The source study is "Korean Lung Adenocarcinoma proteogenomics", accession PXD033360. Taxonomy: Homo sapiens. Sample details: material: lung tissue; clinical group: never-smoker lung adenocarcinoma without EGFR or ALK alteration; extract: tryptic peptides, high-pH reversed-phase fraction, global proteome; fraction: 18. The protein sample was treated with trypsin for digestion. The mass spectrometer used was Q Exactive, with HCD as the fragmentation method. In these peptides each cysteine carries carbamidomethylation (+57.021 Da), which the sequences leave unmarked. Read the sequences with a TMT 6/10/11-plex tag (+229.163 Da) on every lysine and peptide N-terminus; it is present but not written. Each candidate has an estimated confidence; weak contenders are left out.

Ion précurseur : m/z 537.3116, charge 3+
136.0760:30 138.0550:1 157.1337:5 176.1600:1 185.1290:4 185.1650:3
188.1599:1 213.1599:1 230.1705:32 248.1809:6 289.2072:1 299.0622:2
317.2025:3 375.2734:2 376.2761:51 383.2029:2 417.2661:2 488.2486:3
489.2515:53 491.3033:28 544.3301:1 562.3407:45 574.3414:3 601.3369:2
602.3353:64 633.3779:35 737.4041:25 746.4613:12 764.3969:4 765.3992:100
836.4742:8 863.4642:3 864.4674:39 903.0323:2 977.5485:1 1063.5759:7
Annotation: 765.3992 (b5+), 602.3353 (b4+), 489.2515 (b3+), 376.2761 (y1+), 562.3407 (y3+), 864.4674 (b6+), 633.3779 (y4+), 230.1705 (whole tag), 136.0760 (immonium Y), 491.3033 (y2+), 737.4041 (a5+), 746.4613 (y5+), 836.4742 (a6+), 157.1337 (int LA-CO), 185.1290 (int LA), 574.3414 (a4+), 185.1650 (int VL-CO), 317.2025 (b1+), 213.1599 (int VL), 977.5485 (b7+), 289.2072 (a1+), 544.3301 (y3-H2O+)
Peptide: SGDLYVLAADK (0.99)
PTMs: only the fixed ones
Chemical formula: C67[13C]8H122N14[15N]2O22
Monoisotopic mass: 1608.9129 Da
Bond coverage: 9 of 10
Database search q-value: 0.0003
Source protein: Isoleucine--tRNA ligase, mitochondrial (IARS2, Q9NSE4)
Species: Homo sapiens